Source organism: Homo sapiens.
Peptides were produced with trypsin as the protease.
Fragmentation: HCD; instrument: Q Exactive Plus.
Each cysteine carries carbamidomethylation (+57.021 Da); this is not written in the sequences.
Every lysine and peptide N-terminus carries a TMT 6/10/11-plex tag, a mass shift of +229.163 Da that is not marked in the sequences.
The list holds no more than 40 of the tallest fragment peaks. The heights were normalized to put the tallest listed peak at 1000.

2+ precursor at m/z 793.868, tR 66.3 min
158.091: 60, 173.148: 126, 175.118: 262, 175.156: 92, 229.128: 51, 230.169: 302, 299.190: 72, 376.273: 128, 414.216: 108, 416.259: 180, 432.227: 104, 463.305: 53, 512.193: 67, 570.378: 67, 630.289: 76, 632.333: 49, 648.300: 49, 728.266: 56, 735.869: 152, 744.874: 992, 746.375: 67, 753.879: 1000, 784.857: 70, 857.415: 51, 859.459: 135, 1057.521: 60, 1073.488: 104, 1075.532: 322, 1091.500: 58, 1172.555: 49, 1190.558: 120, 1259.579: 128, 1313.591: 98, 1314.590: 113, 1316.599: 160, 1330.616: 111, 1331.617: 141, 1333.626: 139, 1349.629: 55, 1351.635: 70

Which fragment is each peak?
[(175.118, "y1 +R"), (416.259, "y4 +VAA"), (632.333, "y6 +SE"), (746.375, "y7 +N"), (859.459, "y8 +L"), (1075.532, "y10 +SE"), (1190.558, "y11 +D"), (512.193, "b2 +S(ph)D"), (728.266, "b4 +SE"), (158.091, "y1-NH3"), (229.128, "y2-NH3"), (1057.521, "y10-H2O"), (414.216, "b2-H3PO4"), (630.289, "b4-H3PO4"), (857.415, "b6-H3PO4"), (1073.488, "b8-H3PO4"), (1172.555, "b9-H3PO4"), (744.874, "p-H3PO4++"), (784.857, "p-H2O++"), (230.169, "cleaved tag")]

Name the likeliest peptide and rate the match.
S(ph)DSELNSEVAAR (confidence 0.99)

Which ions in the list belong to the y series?
y1, y4, y6, y7, y8, y10 and y11.

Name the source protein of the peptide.
Plasma membrane ascorbate-dependent reductase CYBRD1 (CYBRD1, Q53TN4), residues 260 to 271.